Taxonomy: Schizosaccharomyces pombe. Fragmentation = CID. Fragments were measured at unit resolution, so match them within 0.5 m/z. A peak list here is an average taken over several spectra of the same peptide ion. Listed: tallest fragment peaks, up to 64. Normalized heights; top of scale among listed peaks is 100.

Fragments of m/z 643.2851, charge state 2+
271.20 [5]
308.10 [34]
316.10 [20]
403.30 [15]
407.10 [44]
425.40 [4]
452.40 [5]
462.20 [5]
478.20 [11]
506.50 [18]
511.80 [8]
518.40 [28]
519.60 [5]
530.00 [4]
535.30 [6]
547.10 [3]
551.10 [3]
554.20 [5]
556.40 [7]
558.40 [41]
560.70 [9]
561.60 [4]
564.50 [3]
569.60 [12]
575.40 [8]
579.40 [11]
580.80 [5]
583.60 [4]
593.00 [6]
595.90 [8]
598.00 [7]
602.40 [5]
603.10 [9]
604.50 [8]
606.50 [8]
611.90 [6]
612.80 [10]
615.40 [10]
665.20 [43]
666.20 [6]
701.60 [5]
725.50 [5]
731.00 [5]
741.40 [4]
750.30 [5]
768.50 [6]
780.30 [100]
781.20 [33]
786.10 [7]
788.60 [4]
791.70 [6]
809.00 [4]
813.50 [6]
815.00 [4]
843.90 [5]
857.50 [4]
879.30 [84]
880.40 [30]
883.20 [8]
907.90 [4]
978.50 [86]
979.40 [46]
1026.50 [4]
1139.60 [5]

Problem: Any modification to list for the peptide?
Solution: Yes. What should be reported: carbamidomethylation on C2.

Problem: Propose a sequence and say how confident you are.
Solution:
1. FC[Carbamidomethyl]VVDFDNNR	0.99

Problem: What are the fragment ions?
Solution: 271.20 is y2-H2O, 308.10 is b2, 403.30 is y3, 407.10 is b3, 478.20 is a4, 506.50 is b4, 518.40 is y4, 519.60 is y4 iso1, 560.70 is y9-H2O++, 569.60 is y9++, 603.10 is b5-H2O, 665.20 is y5, 666.20 is y5 iso1, 750.30 is b6-H2O, 768.50 is b6, 780.30 is y6, 781.20 is y6 iso1, 879.30 is y7, 880.40 is y7 iso1, 883.20 is b7, 978.50 is y8, 979.40 is y8 iso1